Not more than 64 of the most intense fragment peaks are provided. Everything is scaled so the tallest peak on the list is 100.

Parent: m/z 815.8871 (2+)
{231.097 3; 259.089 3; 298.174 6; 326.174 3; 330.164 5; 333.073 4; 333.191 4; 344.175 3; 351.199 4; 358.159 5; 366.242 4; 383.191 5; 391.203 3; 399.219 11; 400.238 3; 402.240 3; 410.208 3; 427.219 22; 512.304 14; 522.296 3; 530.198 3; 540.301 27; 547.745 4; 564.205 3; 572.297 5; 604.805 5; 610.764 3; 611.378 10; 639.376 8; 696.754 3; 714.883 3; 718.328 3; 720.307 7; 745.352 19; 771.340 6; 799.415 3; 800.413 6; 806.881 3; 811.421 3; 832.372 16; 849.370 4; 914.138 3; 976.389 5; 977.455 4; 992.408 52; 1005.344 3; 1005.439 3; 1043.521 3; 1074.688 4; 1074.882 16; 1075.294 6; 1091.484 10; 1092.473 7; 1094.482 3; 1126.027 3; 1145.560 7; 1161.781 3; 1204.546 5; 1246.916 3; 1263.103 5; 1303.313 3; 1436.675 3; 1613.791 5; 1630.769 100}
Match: PVTELVC(+57.02)SGQC(+57.02)GPAR
How sure: highly likely
Formula: C66H111N21O23S2
Monoisotopic mass: 1629.7603 Da
Matched intensity: 56%
Bond coverage: 6 of 14
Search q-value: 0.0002
Source protein: Sclerostin (SOST, Q9BQB4)
Residues: 99-113
Residues whose order the peaks leave open: P1-T3, G9-R15
Peak annotations:
{231.097 3 ?; 259.089 3 ?; 298.174 6 b3; 326.174 3 ?; 330.164 5 ?; 333.073 4 ?; 333.191 4 ?; 344.175 3 ?; 351.199 4 ?; 358.159 5 ?; 366.242 4 ?; 383.191 5 ?; 391.203 3 ?; 399.219 11 ?; 400.238 3 ?; 402.240 3 ?; 410.208 3 ?; 427.219 22 b4; 512.304 14 ?; 522.296 3 b5-H2O; 530.198 3 ?; 540.301 27 b5; 547.745 4 ?; 564.205 3 ?; 572.297 5 ?; 604.805 5 ?; 610.764 3 ?; 611.378 10 a6; 639.376 8 b6; 696.754 3 ?; 714.883 3 ?; 718.328 3 ?; 720.307 7 ?; 745.352 19 y7; 771.340 6 ?; 799.415 3 b7; 800.413 6 ?; 806.881 3 precursor-H2O^2+; 811.421 3 ?; 832.372 16 y8; 849.370 4 ?; 914.138 3 ?; 976.389 5 ?; 977.455 4 ?; 992.408 52 y9; 1005.344 3 ?; 1005.439 3 ?; 1043.521 3 ?; 1074.688 4 ?; 1074.882 16 ?; 1075.294 6 ?; 1091.484 10 y10; 1092.473 7 ?; 1094.482 3 ?; 1126.027 3 ?; 1145.560 7 ?; 1161.781 3 ?; 1204.546 5 y11; 1246.916 3 ?; 1263.103 5 ?; 1303.313 3 ?; 1436.675 3 ?; 1613.791 5 ?; 1630.769 100 precursor}

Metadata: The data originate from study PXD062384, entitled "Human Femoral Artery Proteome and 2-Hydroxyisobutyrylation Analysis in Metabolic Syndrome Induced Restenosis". Sampled organism(s): Homo sapiens. Enzyme: trypsin. The experiment used timsTOF Pro as its mass spectrometer. The software merged each recognised isotope cluster into one peak at charge 1.